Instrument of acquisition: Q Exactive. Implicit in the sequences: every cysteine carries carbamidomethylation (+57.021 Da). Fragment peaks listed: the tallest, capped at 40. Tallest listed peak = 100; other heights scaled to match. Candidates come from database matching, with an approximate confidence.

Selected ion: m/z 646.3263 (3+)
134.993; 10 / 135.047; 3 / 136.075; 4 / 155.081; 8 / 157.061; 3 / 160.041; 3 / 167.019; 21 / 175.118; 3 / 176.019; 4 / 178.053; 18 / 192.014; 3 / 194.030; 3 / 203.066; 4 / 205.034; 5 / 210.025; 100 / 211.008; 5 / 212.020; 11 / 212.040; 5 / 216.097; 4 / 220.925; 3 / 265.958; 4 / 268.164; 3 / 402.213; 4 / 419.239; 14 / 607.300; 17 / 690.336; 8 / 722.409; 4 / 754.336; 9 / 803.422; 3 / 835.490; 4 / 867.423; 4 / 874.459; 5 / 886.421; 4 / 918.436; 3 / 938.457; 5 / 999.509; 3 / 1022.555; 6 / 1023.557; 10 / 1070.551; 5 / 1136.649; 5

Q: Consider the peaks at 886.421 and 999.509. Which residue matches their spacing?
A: A residue mass of 113.084, that of leucine or isoleucine (L/I), matches the observed gap of 113.088.

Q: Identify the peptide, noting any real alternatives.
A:
* SDQEGQKLLALM[+15.9949]GMPFR [98%]

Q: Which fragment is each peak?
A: 175.12: y1, 203.07: b2, 402.21: y3-17, 419.24: y3, 607.30: y5, 690.34: y6-64, 754.34: y6, 803.42: y7-64, 867.42: y7, 874.46: y8-64, 886.42: b8, 938.46: y8, 999.51: b9, 1070.55: b10

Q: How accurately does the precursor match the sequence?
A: Expected m/z 646.3255; deviation +1.2 ppm.